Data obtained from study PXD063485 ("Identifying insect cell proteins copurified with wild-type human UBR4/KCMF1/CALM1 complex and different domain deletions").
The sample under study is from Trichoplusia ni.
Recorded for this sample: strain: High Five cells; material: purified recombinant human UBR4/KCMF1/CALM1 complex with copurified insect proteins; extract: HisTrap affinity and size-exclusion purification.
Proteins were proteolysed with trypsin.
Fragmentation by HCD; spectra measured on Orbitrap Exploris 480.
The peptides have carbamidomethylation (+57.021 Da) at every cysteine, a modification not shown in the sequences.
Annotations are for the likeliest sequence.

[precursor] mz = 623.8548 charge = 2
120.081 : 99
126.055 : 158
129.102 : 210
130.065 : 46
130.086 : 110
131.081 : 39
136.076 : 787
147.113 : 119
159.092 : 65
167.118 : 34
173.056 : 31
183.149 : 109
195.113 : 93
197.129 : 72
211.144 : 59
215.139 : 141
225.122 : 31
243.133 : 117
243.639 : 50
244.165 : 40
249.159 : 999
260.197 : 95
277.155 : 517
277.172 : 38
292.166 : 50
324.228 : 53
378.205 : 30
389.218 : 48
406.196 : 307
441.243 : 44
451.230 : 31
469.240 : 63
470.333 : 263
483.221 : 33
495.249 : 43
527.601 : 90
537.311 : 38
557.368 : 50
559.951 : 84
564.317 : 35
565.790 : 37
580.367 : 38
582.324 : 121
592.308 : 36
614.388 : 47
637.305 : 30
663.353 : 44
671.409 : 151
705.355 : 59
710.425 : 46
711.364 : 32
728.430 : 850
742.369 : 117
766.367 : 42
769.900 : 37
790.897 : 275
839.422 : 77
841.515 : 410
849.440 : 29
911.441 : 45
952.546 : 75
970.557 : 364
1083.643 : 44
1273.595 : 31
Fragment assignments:
- a2, 249.159
- y8, 728.430
- imm(Y), 136.076
- b2, 277.155
- y9, 841.515
- y10, 970.557
- b3, 406.196
- y4, 470.333
- y1-H2O, 129.102
- y7, 671.409
- internal-LE-CO, 215.139
- y1, 147.113
- internal-LE, 243.133
- y1-NH3, 130.086
- internal-PI-CO, 183.149
- y2, 260.197
- y10-H2O, 952.546
- internal-PI, 211.144
- internal-PIL, 324.228
- y5, 557.368
- y6, 614.388
- y8-H2O, 710.425
- y11, 1083.643
- internal-LE-H2O, 225.122
- a3, 378.205
First choice: YLEIGGGSPILK
How sure: 99%
Other contenders: none found
Modified residues: none; Formula: C58H95N13O17; Calculated mass: 1245.6969 Da; Precursor error: -1.5 ppm; Cleavages seen: 10 of 11; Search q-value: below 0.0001; Protein match: Ferrochelatase (LOC113508950, A0A7E5X5E8); Protein positions: 91-102; Order not shown by the fragments: P9-I10